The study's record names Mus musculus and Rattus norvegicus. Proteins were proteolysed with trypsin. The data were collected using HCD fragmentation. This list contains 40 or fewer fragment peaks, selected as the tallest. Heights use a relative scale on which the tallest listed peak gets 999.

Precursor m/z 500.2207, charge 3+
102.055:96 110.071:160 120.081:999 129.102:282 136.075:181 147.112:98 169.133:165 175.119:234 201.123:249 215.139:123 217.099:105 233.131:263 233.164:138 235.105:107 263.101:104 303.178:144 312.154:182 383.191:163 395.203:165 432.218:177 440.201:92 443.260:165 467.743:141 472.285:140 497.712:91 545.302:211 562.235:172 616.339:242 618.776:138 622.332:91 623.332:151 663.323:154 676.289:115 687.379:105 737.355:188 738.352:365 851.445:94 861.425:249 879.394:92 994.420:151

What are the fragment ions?
147.112 [y1]; 663.323 [y5]; 879.394 [y7]; 440.201 [y7(2+)]; 994.420 [y8]; 497.712 [y8(2+)]; 562.235 [y9(2+)]; 618.776 [y10(2+)]; 676.289 [y11(2+)]; 263.101 [b2]; 129.102 [y1-18]; 235.105 [a2]; 102.055 [Imm-E]; 120.081 [Imm-F]

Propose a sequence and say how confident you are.
FDIEDSEAEC[Carbamidomethyl]RK
ID confidence: 99%

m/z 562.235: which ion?
m/z 562.235 represents y9(2+), namely the last 9 residues (EDSEAECRK), charge 2+.

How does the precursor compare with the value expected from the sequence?
The expected m/z is 500.2208, making the error -0.2 ppm.

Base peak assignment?
It is Imm-F at m/z 120.081: the immonium ion of phenylalanine.

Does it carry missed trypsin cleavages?
missed=1; after R11.